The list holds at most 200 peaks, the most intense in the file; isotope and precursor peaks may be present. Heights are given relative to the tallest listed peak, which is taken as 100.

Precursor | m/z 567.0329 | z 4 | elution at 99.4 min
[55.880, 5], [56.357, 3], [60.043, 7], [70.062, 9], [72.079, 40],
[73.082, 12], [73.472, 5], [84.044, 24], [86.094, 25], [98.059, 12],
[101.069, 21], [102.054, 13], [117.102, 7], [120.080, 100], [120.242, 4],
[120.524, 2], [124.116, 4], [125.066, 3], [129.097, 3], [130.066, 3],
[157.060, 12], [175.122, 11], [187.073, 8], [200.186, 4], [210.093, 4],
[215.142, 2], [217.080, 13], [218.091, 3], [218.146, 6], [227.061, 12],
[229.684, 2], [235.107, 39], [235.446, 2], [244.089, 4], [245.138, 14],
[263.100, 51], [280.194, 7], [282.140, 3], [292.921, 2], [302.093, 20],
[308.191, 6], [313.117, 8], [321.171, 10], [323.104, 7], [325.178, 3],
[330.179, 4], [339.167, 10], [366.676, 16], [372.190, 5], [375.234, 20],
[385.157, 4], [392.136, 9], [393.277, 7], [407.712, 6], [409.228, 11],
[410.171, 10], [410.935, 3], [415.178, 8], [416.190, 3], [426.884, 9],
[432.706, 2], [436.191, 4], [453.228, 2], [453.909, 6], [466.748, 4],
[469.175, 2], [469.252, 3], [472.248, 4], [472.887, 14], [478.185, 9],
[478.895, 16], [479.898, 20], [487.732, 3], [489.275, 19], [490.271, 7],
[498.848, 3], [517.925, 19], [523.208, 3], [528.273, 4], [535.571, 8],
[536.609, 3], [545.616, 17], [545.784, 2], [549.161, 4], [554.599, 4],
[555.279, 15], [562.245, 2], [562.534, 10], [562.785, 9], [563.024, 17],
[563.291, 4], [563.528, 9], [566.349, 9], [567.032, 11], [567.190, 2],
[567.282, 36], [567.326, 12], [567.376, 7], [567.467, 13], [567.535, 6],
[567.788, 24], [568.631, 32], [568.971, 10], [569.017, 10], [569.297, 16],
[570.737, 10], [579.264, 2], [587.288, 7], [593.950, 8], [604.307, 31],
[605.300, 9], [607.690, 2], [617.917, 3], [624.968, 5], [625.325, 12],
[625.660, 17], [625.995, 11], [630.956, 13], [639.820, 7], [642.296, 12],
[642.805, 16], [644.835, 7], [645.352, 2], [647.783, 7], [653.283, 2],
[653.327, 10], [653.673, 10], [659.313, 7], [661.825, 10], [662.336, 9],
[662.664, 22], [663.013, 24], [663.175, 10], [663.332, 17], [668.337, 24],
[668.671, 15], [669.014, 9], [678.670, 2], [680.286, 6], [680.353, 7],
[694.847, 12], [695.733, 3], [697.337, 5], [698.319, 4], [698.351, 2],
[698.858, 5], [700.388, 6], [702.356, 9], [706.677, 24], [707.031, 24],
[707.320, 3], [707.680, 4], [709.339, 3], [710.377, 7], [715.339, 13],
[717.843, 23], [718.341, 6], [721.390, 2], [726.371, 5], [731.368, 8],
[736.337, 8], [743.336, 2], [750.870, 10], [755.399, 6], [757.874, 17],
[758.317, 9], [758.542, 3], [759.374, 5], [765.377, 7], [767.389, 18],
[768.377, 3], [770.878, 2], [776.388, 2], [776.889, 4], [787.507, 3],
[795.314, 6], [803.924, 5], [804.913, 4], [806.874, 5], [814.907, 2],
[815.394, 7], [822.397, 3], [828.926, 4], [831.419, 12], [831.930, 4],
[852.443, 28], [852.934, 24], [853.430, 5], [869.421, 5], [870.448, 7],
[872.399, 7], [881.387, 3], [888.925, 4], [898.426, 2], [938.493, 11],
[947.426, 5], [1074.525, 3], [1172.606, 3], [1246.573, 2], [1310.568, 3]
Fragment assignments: 120.080 immonium F, 263.100 b(2)+, 72.079 immonium V, 235.107 a(2)+, 604.307 y(5)+, 852.443 y(15)++, 86.094 immonium L/I, 84.044 immonium E-H2O, 375.234 y(3)+, 489.275 y(4)+, 102.054 immonium E, 715.339 y(6)-NH3+, 642.296 y(11)++, 831.419 y(7)+, 567.032 precursor++++, 175.122 y(1)+, 562.534 precursor-H2O++++, 562.785 precursor-NH3++++, 70.062 immonium P, 659.313 b(6)+, 587.288 y(5)-NH3+, 755.399 y(13)++, 407.712 y(7)-NH3++, 698.858 y(12)++, 803.924 y(14)++, 472.248 y(4)-NH3+, 469.252 y(17)++++, 562.245 b(5)+
Sequences that fit:
* FDEGLPPILTALEVQDNSIR, carrying a potassium ion in place of a proton (+37.956 Da) at an undetermined site (confidence 90%)

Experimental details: Source organism: Morus alba. The sample was digested using trypsin. The measurements used 6550 iFunnel Q-TOF LC/MS as the mass spectrometer and CID for fragmentation.